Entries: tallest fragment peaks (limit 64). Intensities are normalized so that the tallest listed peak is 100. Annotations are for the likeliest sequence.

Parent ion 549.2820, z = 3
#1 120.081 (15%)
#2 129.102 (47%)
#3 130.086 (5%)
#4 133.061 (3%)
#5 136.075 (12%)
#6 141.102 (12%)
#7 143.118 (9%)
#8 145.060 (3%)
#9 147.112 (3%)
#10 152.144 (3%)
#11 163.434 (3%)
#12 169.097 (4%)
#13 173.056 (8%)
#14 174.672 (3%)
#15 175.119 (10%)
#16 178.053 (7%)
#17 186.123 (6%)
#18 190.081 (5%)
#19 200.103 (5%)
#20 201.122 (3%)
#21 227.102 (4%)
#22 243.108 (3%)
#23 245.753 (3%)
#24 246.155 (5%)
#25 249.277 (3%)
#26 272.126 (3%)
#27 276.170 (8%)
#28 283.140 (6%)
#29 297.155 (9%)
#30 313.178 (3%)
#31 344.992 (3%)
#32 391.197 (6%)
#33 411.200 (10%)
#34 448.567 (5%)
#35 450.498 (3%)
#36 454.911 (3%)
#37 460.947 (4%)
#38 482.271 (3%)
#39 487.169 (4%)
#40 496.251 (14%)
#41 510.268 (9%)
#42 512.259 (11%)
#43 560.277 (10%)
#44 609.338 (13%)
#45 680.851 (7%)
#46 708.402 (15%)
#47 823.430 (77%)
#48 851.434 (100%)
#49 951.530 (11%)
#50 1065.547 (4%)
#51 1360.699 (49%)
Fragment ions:
- 175.119: y1 +R
- 246.155: y2 +A
- 512.259: y4 +HE
- 313.178: y5(2+) +I
- 851.434: y7 +PE
- 1360.699: y12
- 680.851: y12(2+)
- 173.056: b2 +GD
- 145.060: a2
- 297.155: int(PAQ)
- 411.200: int(PAQN)
- 510.268: int(PAQNV)
Peptide call: GDLPAQNVPEIHEAR
Probability: 0.99
Modifications: none; Chemical formula: C70H112N22O24; Precursor error: +1.3 ppm; Intensity explained: 39%; Bond coverage: 7 of 14; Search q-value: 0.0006; Source protein: Protein translocase subunit SecA (secA, A0A1M5JL05); Location: 1018-1032; Species: Flavobacterium johnsoniae; Observed mass: 1644.824 Da; Stretches of unproven order: G1-D2, P4-V8, P9-E10, H12-E13

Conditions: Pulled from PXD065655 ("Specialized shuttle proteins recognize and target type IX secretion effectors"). Sample species: Flavobacterium johnsoniae. Recorded for this sample: strain: CJ1827 (streptomycin-resistant derivative of ATCC 17061); material: cell lysate; medium: Casitone Yeast Extract (CYE); extract: anti-GFP co-immunoprecipitation after DSSO cross-linking. Proteolysis was carried out with trypsin. MS instrument: Q Exactive Plus. Multiply charged fragments may be listed at their singly charged m/z, since the data were charge-deconvoluted.